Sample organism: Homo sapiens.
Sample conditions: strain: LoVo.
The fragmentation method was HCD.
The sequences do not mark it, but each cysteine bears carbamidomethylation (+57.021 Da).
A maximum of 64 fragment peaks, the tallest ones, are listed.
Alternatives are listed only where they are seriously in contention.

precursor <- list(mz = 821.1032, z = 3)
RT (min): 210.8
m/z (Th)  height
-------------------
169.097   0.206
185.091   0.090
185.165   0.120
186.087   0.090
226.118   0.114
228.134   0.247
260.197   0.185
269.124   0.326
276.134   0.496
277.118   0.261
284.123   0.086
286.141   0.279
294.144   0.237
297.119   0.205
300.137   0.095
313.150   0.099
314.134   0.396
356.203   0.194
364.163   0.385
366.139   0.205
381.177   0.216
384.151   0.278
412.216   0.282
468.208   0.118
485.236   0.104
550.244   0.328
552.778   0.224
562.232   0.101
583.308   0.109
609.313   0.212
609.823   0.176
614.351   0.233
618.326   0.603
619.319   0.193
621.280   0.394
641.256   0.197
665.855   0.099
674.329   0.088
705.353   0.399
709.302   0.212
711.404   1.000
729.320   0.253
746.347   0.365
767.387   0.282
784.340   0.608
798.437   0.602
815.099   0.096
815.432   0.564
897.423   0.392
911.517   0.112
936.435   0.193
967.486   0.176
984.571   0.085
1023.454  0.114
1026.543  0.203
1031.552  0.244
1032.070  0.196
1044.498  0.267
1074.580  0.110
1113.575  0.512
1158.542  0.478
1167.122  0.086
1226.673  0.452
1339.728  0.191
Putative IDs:
1. QGGASGEALLTHLLSDISPPADALK (confident)
Mods: none | Formula: C107H177N29O37 | Mass error: +0.7 ppm | Bonds covered: 11 of 24 | Precursor neutral mass: 2460.288 Da | Residues the ladder does not order: G3-A4, S5-L13, P20-A23, L24-K25
Matched peaks: 260.20 [y2], 614.35 [y6], 711.40 [y7], 356.20 [y7^2+], 798.44 [y8], 911.52 [y9], 1026.54 [y10], 1113.58 [y11], 1226.67 [y12], 1074.58 [y21^2+], 1167.12 [y24^2+], 186.09 [b2], 618.33 [b13^2+], 297.12 [b4-NH3], 384.15 [b5-NH3], 641.26 [b8-NH3], 967.49 [b11-H2O], 552.78 [b12-H2O^2+], 609.31 [b13-H2O^2+], 665.86 [b14-H2O^2+], 767.39 [b16-NH3^2+], 815.10 [prec-H2O^3+], 815.43 [prec-NH3^3+], 169.10 [PA internal], 185.09 [SP internal], 284.12 [PAD internal], 381.18 [PPAD internal]